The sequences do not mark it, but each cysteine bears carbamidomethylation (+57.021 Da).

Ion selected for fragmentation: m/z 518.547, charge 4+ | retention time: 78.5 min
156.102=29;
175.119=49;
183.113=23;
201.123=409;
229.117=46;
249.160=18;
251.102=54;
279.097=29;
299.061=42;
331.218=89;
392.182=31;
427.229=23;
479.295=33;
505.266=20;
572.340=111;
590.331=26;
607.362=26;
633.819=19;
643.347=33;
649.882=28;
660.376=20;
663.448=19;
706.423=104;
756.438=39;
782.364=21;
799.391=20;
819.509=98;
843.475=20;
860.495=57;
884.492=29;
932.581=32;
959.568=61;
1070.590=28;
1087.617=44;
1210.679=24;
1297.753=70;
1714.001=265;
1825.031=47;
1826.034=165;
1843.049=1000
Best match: DIEFRLPLQVSILSERR [99%]
Chemical formula: C92H155N27O27; Theoretical neutral mass: 2070.1586 Da; Explained intensity: 74%; Cleavages seen: 9 of 16; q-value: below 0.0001; Observed mass: 2070.159 Da; Stretches of unproven order: D1-I2, F4-L6, P7-L8, S11-I12, L13-E15
Fragment ions: y15+ = 1843.049, a2+ = 201.123, y14+ = 1714.001, y15-NH3+ = 1826.034, y2+ = 331.218, y11+ = 1297.753, y8+ = 959.568, y7+ = 860.495, y1+ = 175.119, y15-H2O+ = 1825.031, b2+ = 229.117, y9+ = 1087.617, y6-NH3+ = 756.438, y5-NH3+ = 643.347, y9-NH3+ = 1070.590, b7-H2O++ = 427.229, y5+ = 660.376

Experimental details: The origin of the sample is Sordaria macrospora. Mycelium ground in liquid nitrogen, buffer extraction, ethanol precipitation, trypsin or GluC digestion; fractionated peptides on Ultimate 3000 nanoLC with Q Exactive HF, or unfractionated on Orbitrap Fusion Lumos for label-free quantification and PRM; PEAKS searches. Recorded for this sample: strain: R19027 (wild type); genotype: wild type; genome: PRJNA391581; material: mycelium; time: 7 days; medium: BMM liquid medium; method: trypsin digestion, pH 8. The proteins were cleaved with trypsin.